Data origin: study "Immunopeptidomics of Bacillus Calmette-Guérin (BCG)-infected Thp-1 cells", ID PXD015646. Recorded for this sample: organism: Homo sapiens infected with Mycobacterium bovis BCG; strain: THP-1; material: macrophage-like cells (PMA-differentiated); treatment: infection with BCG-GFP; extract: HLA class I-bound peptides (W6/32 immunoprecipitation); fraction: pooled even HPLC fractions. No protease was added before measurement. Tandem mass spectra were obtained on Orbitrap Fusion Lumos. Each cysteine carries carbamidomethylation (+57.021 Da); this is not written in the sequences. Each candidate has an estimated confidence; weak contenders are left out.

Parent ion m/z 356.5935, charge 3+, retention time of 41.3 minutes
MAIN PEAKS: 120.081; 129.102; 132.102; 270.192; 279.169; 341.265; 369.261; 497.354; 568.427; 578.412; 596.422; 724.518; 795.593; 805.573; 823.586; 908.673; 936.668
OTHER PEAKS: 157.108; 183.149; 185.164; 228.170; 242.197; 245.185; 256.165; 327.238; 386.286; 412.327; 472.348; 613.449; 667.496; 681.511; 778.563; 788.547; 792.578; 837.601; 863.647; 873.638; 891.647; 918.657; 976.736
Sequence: RLVKVKVLL
How sure: 0.99
Could also be: none in contention
Chemical formula: C51H98N14O10
Calculated mass: 1066.7590 Da
Bond coverage: 7 of 8
From protein: AT-rich interactive domain-containing protein 4A (ARID4A, P29374)
Residues: 34-42
Measured neutral mass: 1066.759 Da
Order not shown by the fragments: R1-L2
Peaks accounted for: y1 at 132.102, internal VK at 228.170, a2 at 242.197, y2 at 245.185, b2 at 270.192, internal VKV at 327.238, a3 at 341.265, b3 at 369.261, y4 at 472.348, b4 at 497.354, a5 at 568.427, b5-H2O at 578.412, b5 at 596.422, b6 at 724.518, a7 at 795.593, b7-H2O at 805.573, b7 at 823.586, a8 at 908.673, b8-H2O at 918.657, b8 at 936.668